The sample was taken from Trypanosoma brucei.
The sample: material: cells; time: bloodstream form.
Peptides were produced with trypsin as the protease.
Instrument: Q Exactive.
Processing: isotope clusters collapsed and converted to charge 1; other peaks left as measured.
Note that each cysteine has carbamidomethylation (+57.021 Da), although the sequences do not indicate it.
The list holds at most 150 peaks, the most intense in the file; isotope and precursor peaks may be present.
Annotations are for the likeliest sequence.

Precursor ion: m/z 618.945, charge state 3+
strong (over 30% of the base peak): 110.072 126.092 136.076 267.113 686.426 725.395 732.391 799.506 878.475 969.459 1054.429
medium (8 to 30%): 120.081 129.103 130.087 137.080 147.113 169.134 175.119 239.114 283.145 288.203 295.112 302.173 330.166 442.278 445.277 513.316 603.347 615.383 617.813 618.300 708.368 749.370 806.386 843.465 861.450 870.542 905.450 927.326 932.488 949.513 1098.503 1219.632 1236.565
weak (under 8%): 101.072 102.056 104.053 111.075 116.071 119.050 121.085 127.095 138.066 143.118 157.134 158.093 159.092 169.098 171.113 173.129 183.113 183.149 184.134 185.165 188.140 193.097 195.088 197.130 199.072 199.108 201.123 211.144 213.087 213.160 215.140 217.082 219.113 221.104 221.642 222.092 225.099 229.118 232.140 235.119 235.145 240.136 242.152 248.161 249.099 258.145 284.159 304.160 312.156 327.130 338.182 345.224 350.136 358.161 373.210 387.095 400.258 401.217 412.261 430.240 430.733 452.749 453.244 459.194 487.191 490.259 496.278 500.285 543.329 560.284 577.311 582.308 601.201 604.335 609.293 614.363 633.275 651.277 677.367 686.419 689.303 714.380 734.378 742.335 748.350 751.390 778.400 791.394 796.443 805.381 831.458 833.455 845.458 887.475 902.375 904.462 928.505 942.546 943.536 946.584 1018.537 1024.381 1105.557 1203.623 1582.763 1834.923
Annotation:
y1 +R	175.119
y2 +I	288.203
y4 +SD	490.259
y5 +L	603.347
y5(2+)	302.173
y6 +E	732.391
y7 +V	831.458
y8 +P	928.505
b5	601.201
b8 +PDN	927.326
b9 +P	1024.381
y1-NH3	158.093
y6-H2O	714.380
imm E	102.056
imm M	104.053
imm H	110.072
imm H+i	111.075
Sequence: SNHDM[Oxidation]PDNPVELSDIR [99%]
Elemental formula: C75H119N23O30S; Intensity explained: 16%; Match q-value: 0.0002; Source protein: Uncharacterized protein (Tb07.27M11.720, Q57WQ8); Position in protein: 1068-1083; Order not shown by the fragments: S1-M5, P6-N8, S13-D14